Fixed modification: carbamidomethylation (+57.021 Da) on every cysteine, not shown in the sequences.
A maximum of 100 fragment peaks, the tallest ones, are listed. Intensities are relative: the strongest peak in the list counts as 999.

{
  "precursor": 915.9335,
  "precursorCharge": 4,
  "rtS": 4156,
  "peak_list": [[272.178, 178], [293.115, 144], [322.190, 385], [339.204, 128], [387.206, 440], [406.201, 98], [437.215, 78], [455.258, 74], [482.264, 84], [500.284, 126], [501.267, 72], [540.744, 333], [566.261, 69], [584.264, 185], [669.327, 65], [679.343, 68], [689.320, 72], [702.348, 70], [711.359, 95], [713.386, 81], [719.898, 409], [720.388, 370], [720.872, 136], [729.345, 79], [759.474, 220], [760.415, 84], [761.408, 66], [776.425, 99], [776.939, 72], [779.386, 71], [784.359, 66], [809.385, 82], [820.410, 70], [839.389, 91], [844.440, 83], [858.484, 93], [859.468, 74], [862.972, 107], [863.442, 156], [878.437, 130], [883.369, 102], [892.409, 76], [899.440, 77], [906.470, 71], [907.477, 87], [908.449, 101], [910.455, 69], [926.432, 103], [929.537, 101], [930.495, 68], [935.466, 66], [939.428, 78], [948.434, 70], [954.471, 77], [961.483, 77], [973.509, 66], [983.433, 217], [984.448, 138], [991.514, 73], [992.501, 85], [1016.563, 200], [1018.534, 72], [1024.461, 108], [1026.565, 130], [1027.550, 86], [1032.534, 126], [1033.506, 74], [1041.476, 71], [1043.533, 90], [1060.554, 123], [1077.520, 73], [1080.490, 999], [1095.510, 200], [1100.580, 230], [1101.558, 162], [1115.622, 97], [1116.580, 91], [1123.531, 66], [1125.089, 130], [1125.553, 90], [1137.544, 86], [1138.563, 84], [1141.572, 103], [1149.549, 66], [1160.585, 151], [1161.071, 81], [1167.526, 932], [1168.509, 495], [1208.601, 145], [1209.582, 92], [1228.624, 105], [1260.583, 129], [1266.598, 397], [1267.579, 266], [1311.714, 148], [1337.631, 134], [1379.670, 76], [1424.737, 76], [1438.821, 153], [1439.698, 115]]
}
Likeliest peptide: SLWIGYSFLM(+15.99)HTAAGDEGGGQSLVSPGSCLEDFR [strong]
Molecular formula: C160H238N42O53S2 | Precursor error: +10.6 ppm | Intensity explained: 35% | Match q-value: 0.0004
Annotation:
322.19	y2
387.21	b3
437.22	y3
500.28	b4
540.74	y9²⁺
566.26	y4
584.26	y10²⁺
679.34	y5
720.39	b6
839.39	y6
939.43	b17-H2O²⁺
948.43	b17²⁺
954.47	b8
983.43	y8
1080.49	y9
1167.53	y10
1266.60	y11
1379.67	y12

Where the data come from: The sample was taken from Homo sapiens. Conditions of this sample: material: kidney biopsy, formalin-fixed paraffin-embedded; clinical group: focal segmental glomerulosclerosis (children). The protease used was trypsin. The spectra come from Q Exactive HF, and fragmentation was by HCD.